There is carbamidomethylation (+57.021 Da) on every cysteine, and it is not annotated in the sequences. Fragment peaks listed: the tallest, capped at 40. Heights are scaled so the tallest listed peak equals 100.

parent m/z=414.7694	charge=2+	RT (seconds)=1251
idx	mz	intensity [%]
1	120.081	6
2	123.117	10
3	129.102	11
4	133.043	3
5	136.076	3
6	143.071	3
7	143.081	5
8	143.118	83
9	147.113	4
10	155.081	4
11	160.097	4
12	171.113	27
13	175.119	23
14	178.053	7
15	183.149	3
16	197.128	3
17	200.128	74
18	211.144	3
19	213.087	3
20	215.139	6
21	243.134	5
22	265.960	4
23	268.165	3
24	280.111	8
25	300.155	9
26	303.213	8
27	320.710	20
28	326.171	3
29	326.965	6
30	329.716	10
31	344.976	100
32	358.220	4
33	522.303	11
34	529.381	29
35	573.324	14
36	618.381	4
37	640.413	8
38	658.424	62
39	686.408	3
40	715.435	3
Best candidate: AVELLRK
Estimated probability: 0.60
Lower-ranked matches: -
Matched peaks: 129.102: y1-H2O, 143.118: a2, 147.113: y1, 171.113: b2, 215.139: EL-CO internal, 243.134: EL internal, 300.155: b3, 303.213: y2, 320.710: y5-H2O²⁺, 329.716: y5²⁺, 529.381: y4, 640.413: y5-H2O, 658.424: y5

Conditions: Taxonomy: Homo sapiens. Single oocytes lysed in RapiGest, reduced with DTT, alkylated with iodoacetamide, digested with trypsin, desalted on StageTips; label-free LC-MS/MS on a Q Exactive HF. Conditions of this sample: material: oocyte (single cell); time: germinal vesicle stage; treatment: none (immature). The proteins had been digested by trypsin. Fragmentation: HCD; instrument: Q Exactive HF.